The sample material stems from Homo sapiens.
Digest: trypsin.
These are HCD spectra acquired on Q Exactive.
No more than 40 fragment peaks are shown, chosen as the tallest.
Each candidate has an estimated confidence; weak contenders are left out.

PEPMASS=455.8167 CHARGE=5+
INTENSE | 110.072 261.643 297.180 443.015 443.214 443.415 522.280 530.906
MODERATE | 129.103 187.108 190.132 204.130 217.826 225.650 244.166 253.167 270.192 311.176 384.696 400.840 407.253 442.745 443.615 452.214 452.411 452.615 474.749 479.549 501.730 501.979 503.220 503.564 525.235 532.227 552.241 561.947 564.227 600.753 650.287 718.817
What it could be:
1) LRHDVM[Oxidation]AHVHTFGH[Carbamidomethyl]C[Carbamidomethyl]C[Carbamidomethyl]PK (60%)
2) LRHDVM[Oxidation]AHVH[Carbamidomethyl]TFGHC[Carbamidomethyl]C[Carbamidomethyl]PK (10%)
The site of the modification is ambiguous.
Observed mass: 2274.047 Da
Interpreted peaks (first sequence): 244.166 y2 | 564.227 y4 | 532.227 y8 2+ | 600.753 y9 2+ | 400.840 y9 3+ | 650.287 y10 2+ | 718.817 y11 2+ | 479.549 y11 3+ | 552.241 y13 3+ | 270.192 b2 | 407.253 b3 | 204.130 b3 2+ | 522.280 b4 | 261.643 b4 2+ | 311.176 b5 2+ | 384.696 b6 2+ | 129.103 y1-H2O | 253.167 b2-NH3 | 443.015 parent-CH4SO 5+ | 452.214 parent-H2O 5+ | 452.411 parent-NH3 5+ | 110.072 imm H | 443.214 parent-CH4SO 5+ iso1 | 443.415 parent-CH4SO 5+ iso2 | 443.615 parent-CH4SO 5+ iso3 | 452.615 parent-NH3 5+ iso1